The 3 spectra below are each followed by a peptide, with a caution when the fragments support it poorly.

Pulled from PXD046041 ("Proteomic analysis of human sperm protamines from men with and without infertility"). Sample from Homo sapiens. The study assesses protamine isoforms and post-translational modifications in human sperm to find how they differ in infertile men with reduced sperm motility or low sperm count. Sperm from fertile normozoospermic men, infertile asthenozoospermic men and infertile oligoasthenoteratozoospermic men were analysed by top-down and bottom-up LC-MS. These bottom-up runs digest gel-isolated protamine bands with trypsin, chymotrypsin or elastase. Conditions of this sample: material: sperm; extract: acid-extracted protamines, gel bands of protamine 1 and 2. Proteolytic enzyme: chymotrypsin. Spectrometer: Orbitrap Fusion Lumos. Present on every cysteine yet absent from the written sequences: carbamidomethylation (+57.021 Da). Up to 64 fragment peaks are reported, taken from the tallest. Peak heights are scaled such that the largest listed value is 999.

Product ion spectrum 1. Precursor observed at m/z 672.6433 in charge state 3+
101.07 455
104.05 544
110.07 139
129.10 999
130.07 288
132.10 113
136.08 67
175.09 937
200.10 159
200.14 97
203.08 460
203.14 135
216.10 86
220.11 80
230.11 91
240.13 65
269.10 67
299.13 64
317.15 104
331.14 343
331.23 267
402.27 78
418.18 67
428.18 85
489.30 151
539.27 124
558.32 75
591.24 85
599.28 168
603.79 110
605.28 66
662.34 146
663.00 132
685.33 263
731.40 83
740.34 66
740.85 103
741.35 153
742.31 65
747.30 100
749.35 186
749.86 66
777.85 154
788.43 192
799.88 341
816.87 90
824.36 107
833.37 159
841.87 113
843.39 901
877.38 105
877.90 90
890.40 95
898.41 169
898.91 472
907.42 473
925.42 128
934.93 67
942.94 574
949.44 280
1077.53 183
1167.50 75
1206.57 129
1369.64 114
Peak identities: y1 at 132.10 | y2 at 203.14 | y3 at 331.23 | y4 at 402.27 | y5 at 489.30 | y10 at 949.44 | y11 at 1077.53 | y11²⁺ at 539.27 | y12 at 1206.57 | y12²⁺ at 603.79 | y13 at 1369.64 | y13²⁺ at 685.33 | y14²⁺ at 749.35 | y15²⁺ at 799.88 | y16²⁺ at 843.39 | y17²⁺ at 907.42 | y17³⁺ at 605.28 | y18²⁺ at 942.94 | b2 at 203.08 | b3 at 331.14 | b4 at 418.18 | y14-H2O²⁺ at 740.34 | y14-NH3²⁺ at 740.85 | y17-H2O²⁺ at 898.41 | y17-NH3²⁺ at 898.91 | a2 at 175.09 | internal-AQ at 200.10 | internal-AK at 200.14 | internal-QS at 216.10 | internal-TQ at 230.11 | internal-QST-H2O at 299.13 | internal-QST at 317.15 | Imm-Q at 101.07 | Imm-M at 104.05 | Imm-Y at 136.08 | y14-NH3²⁺ M+1 at 741.35
Matches:
- MAQSTQYEKCGGGQ[Deamidated]SAKAL - moderate, 70%
Observed mass: 2014.908 Da

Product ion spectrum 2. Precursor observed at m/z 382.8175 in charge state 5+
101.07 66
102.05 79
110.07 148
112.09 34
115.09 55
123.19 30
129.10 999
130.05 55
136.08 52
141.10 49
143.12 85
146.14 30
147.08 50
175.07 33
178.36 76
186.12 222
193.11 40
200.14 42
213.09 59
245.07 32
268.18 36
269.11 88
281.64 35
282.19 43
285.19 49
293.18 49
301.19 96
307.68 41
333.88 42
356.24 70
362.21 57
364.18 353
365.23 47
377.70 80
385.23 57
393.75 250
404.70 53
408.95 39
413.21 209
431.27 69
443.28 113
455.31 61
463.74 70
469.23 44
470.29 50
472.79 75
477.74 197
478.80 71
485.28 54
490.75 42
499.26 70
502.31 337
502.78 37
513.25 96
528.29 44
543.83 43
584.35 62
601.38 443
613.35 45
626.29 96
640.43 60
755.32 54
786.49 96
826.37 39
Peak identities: y1 at 147.08 | y3 at 431.27 | y4 at 502.31 | y5 at 601.38 | y5²⁺ at 301.19 | y7 at 786.49 | y7²⁺ at 393.75 | y8²⁺ at 443.28 | y9²⁺ at 478.80 | b2 at 200.14 | b4 at 485.28 | b5 at 613.35 | b7²⁺ at 413.21 | b8²⁺ at 477.74 | b9²⁺ at 513.25 | y1-NH3 at 130.05 | y5-NH3 at 584.35 | y7-NH3²⁺ at 385.23 | y9-NH3²⁺ at 470.29 | b7-NH3²⁺ at 404.70 | b8-NH3²⁺ at 469.23 | internal-VGK at 285.19 | internal-ARK at 356.24 | internal-KVAR at 455.31 | Imm-Q at 101.07 | Imm-E at 102.05 | Imm-R-NH3 at 112.09
Matches:
- AKERQPDEAVGKVARKQ - very strong, 99%
Calculated mass: 1909.0494 Da | Organism: Homo sapiens | Observed mass: 1909.051 Da | Cleavage: one end was not made by the enzyme | Residues whose order the peaks leave open: A1-K2, E3-R4, P6-D7, G11-K12, R15-K16

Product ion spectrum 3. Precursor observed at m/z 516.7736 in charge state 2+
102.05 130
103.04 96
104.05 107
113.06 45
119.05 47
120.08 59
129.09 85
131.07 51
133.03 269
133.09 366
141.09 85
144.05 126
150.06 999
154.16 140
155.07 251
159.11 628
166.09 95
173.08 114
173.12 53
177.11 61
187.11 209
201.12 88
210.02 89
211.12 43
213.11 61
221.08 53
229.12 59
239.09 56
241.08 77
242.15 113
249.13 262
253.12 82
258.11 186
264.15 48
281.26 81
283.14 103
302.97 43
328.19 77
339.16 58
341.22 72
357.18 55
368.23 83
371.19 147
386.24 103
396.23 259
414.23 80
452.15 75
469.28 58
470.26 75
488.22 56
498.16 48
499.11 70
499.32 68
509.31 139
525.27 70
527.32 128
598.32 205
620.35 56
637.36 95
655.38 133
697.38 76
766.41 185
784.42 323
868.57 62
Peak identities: y1 at 150.06 | y2 at 249.13 | b2 at 187.11 | b5 at 414.23 | b6 at 527.32 | b7 at 655.38 | b8 at 784.42 | y4-H2O at 488.22 | b4-H2O at 283.14 | b5-H2O at 396.23 | b6-H2O at 509.31 | b7-H2O at 637.36 | b8-H2O at 766.41 | a2 at 159.11 | a5 at 386.24 | a6 at 499.32 | internal-LQ at 242.15 | internal-QE at 258.11 | internal-GGLL at 341.22 | internal-QEV at 357.18 | internal-LQE at 371.19 | internal-LQEV at 470.26 | Imm-E at 102.05 | Imm-M at 104.05
Matches:
- SVGGLLQEVM - very strong, 99%
Calculated mass: 1031.5321 Da | Organism: Homo sapiens | Observed mass: 1031.533 Da | Cleavage: one end was not made by the enzyme | Residues whose order the peaks leave open: S1-V2, G3-L5